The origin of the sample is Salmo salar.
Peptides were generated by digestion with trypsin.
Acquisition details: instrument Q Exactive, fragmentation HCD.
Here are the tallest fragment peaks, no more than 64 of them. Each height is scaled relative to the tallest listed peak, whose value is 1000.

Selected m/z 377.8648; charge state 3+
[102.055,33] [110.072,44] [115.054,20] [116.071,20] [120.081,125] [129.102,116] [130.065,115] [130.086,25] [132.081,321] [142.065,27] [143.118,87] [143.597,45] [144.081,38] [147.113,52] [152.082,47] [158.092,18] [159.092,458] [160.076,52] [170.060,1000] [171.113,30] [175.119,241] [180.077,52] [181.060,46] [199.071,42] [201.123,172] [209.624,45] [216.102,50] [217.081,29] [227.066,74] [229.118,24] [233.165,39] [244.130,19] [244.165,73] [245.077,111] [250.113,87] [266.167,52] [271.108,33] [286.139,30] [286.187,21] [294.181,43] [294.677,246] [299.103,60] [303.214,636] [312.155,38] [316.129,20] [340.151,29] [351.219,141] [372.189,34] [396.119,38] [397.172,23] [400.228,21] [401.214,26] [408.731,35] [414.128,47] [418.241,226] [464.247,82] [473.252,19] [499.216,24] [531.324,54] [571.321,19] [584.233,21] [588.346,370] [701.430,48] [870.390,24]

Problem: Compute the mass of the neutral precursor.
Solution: M = (m/z − 1.00728) × 3 = 1130.573 Da.

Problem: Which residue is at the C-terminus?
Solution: Arginine, symbol R.

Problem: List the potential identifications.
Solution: WEDIGLDKR (99%)

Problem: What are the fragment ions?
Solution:
ion	m/z
y1	175.119
y2	303.214
y3	418.241
y3^2+	209.624
y4	531.324
y4^2+	266.167
y5	588.346
y5^2+	294.677
y6	701.430
y6^2+	351.219
y7^2+	408.731
y8^2+	473.252
b2	316.129
y1-17	158.092
y2-17	286.187
y2-17^2+	143.597
y3-18	400.228
y3-17	401.214
y5-17	571.321
y8-18^2+	464.247
parent-17^3+	372.189
int(IG-28)	143.118
int(IG)	171.113
int(DI-28)	201.123
int(ED-28)	217.081
int(ED-18)	227.066
int(DI)	229.118
int(DK)	244.130
int(ED)	245.077
int(DIG)	286.139
E immonium	102.055
W immonium	159.092

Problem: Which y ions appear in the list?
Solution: y1, y2, y3, y4, y5, y6, y7 and y8.

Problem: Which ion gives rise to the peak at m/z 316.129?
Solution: m/z 316.129 corresponds to b2, i.e. the first 2 residues (WE), charge 1+.